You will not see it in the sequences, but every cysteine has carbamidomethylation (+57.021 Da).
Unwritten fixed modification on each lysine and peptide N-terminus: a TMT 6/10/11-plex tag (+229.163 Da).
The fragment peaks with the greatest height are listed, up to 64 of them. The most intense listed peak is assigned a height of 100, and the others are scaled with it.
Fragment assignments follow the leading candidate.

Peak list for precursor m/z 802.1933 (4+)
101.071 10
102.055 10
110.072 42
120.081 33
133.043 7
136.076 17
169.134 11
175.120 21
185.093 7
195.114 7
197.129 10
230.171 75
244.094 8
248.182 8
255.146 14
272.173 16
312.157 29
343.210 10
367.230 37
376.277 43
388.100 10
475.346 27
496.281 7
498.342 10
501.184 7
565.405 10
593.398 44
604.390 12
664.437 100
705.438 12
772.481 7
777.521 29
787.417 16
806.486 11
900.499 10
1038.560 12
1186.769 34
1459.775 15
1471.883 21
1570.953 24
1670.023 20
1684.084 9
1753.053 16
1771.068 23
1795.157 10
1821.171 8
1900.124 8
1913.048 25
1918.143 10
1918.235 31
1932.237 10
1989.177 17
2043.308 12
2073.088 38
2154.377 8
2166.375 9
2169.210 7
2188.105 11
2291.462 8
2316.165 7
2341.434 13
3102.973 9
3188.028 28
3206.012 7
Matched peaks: 175.120 -> y1; 272.173 -> y2; 498.342 -> y4; 787.417 -> y6; 900.499 -> y7; 1459.775 -> y12; 1913.048 -> y16; 2073.088 -> y17; 2188.105 -> y18; 2316.165 -> y19; 367.230 -> b1; 593.398 -> b3; 664.437 -> b4; 777.521 -> b5; 2169.210 -> b17; 255.146 -> y2-NH3; 565.405 -> a3; 101.071 -> imm Q; 102.055 -> imm E; 110.072 -> imm H; 133.043 -> imm C(cam); 230.171 -> intact tag
First choice: HILAILQDCPSLRPPIDHLCELLPR (very strong)
Theoretical neutral mass: 3204.7467 Da
Mass error: -0.8 ppm
Backbone bonds with an ion: 15 of 24
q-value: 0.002
Protein match: NADPH--cytochrome P450 reductase (POR, P16435)
Protein positions: 426-450
Neutral mass: 3204.744 Da

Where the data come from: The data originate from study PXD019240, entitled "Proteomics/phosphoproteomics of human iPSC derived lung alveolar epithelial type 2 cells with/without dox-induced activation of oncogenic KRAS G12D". Source species: Homo sapiens. Experimental condition: strain: iPSC line with NKX2-1 GFP and SFTPC tdTomato reporters; material: iPSC-derived alveolar epithelial type 2 cells; genotype: doxycycline-inducible KRAS G12D in AAVS1; extract: whole proteome; tmt mix: doxycycline vs vehicle. Proteolytic enzyme: trypsin. Measured on Q Exactive HF-X. These are deconvoluted peaks, so an ion of higher charge, the precursor included, can appear at its 1+ m/z.